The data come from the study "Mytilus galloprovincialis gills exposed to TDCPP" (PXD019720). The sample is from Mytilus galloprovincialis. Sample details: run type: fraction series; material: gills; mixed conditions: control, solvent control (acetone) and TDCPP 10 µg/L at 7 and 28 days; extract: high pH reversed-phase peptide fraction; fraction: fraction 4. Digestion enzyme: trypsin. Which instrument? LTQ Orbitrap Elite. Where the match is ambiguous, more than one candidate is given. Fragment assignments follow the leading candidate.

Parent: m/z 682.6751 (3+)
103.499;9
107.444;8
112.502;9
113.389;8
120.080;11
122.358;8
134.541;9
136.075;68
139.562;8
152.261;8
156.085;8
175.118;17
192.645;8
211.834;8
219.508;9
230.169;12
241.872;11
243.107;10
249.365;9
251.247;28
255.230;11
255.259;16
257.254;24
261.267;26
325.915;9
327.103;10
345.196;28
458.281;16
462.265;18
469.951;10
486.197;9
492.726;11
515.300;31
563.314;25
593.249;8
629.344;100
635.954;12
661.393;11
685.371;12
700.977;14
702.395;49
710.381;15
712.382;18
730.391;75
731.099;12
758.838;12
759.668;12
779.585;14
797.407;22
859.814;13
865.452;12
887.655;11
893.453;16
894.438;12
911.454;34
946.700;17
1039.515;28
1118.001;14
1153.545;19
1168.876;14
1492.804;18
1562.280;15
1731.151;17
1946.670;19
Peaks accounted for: 175.118 [y1]; 462.265 [y4]; 563.314 [y5]; 710.381 [y6]; 797.407 [y7]; 911.454 [y8]; 1039.515 [y9]; 345.196 [b1]; 458.281 [b2]; 515.300 [b3]; 629.344 [b4]; 730.391 [b5]; 893.453 [b6]; 712.382 [b5-H2O]; 702.395 [a5]; 243.107 [int(NQ)]; 120.080 [imm(F)]; 136.075 [imm(Y)]; 230.169 [whole tag]
ID: (tmt)-DIGNTYNQNSFTSTVR (99%)
Monoisotopic mass: 2045.0017 Da
Explained intensity: 51%
Bond coverage: 13 of 15
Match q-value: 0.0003
From protein: IF rod domain-containing protein (MGAL_10B045472, A0A8B6FYZ0)
Position in protein: 84-99
Neutral mass: 2045.003 Da